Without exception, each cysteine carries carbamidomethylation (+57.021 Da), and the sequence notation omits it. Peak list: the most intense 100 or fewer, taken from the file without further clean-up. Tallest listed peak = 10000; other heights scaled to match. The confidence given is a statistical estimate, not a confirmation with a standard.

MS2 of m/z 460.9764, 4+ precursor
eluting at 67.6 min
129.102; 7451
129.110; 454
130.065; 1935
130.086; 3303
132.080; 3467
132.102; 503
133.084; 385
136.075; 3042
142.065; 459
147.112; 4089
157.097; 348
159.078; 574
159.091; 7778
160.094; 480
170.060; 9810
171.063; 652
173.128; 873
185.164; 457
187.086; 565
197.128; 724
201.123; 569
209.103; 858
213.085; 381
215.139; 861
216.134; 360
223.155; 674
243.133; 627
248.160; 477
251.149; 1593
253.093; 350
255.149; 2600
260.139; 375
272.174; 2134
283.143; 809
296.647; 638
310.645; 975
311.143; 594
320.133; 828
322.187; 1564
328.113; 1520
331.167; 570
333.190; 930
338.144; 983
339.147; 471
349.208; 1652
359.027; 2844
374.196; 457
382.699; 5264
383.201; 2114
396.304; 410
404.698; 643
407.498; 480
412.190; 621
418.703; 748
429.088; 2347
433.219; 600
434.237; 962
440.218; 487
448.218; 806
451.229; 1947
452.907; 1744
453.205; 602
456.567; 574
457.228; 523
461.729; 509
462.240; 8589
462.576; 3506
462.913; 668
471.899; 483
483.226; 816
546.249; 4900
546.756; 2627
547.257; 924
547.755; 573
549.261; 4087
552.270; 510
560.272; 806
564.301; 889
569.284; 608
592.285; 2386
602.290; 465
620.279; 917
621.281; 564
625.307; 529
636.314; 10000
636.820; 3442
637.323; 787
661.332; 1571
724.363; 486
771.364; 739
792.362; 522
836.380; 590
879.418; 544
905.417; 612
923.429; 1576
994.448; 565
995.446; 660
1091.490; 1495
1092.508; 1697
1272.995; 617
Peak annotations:
y1-H2O 129.102
y1-NH3 130.086
y1 147.112
imm W 159.091
imm W M+1 160.094
a2 272.174
int EAH-H2O 320.133
int AHL 322.187
int PDD 328.113
y2 333.190
int EAH 338.144
int EAH M+1 339.147
y6++ 382.699
y6++ M+1 383.201
y3 434.237
y7++ 440.218
int IEAH 451.229
y9++ 546.249
y4 549.261
y14+++ 552.270
y13++ 771.364
y7 879.418
y8 994.448
y8 M+1 995.446
y9 1091.490
Putative peptide: WIEAHLPDDSKDTWK, 99%
Modified residues: none; Explained intensity: 36%; From protein: Ubiquitin carboxyl-terminal hydrolase 8 (USP8, P40818); Residues: 234-248; Species: Homo sapiens

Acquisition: The sample material stems from Homo sapiens. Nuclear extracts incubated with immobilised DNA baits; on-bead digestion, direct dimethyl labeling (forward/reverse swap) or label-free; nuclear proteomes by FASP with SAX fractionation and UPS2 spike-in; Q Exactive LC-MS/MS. Experimental condition: strain: K562; treatment: none (nuclear proteome); extract: nuclear extract, FASP digest; method: label-free, SAX fractionation; fraction: SAX pH 4. How were the ions fragmented? By HCD.